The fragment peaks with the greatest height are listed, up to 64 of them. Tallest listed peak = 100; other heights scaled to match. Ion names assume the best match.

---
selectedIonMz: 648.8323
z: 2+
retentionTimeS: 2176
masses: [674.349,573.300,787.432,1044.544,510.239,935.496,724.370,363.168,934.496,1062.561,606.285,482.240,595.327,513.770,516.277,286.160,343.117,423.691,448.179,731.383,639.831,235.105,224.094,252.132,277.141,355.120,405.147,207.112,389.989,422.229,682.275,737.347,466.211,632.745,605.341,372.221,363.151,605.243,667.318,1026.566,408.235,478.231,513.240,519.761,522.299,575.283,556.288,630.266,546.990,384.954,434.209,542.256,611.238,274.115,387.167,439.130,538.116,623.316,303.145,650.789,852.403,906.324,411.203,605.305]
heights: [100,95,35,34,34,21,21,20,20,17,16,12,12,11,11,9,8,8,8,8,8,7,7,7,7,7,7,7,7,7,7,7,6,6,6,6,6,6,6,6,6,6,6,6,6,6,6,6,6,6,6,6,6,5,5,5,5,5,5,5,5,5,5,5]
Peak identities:
516.28	y6
573.30	y7
674.35	y8
787.43	y9
934.50	y10
1062.56	y11
605.31	y12^2+
235.11	b2
363.17	b3
510.24	b4
623.32	b5
724.37	b6
1044.54	y11-H2O
606.29	b5-NH3
207.11	a2
482.24	a4
595.33	a5
639.83	prec-H2O^2+
935.50	y10 M+1
Possible identities: {"SFQFLTGPSGAGK": 0.99}
Modifications: none | Protein: Cell division ATP-binding protein FtsE (ftsE, Q57AQ8) | Location: 29-41 | Taxon: Brucella abortus | Neutral mass: 1295.650 Da

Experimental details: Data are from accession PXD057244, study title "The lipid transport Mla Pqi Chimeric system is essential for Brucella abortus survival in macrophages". Species: Brucella abortus. Cells lysed with DDM buffer and sonicated; avidin blocking; MpcA-StrepTag affinity purification on MagStrep XT beads; FASP tryptic digestion; LC-MS/MS on a timsTOF Pro. The sample: material: cell lysate; extract: Strep-tag affinity pull-down of MpcA (MagStrep XT beads). Enzyme used for proteolysis: trypsin. Run on timsTOF Pro.